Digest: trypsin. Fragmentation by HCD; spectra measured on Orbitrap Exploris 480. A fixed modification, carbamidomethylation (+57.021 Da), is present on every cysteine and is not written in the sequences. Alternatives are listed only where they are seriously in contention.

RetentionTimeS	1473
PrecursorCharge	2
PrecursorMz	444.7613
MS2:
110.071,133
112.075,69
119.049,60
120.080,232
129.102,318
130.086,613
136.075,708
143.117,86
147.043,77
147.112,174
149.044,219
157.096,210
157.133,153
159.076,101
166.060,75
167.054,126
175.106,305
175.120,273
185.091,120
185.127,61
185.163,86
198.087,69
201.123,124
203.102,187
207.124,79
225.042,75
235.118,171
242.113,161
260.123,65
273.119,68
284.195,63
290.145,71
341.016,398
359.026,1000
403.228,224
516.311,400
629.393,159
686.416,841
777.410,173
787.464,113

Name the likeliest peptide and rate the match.
TTGLLIDR - 0.99

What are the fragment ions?
| m/z | ion |
|---|---|
| 686.42 | y6 |
| 516.31 | y4 |
| 175.11 | a2 |
| 175.12 | y1 |
| 403.23 | y3 |
| 203.10 | b2 |
| 242.11 | b3-H2O |
| 629.39 | y5 |
| 185.09 | b2-H2O |
| 787.46 | y7 |
| 290.15 | y2 |
| 273.12 | y2-NH3 |
| 260.12 | b3 |
| 284.20 | internal GLL |

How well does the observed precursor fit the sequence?
Error in ppm: +0.5 (calculated m/z 444.7611).

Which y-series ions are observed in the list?
y1, y2, y3, y4, y5, y6 and y7.

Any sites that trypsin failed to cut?
No.

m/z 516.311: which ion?
m/z 516.311 is assigned as y4, that is, the last 4 residues (LIDR), charge 1+.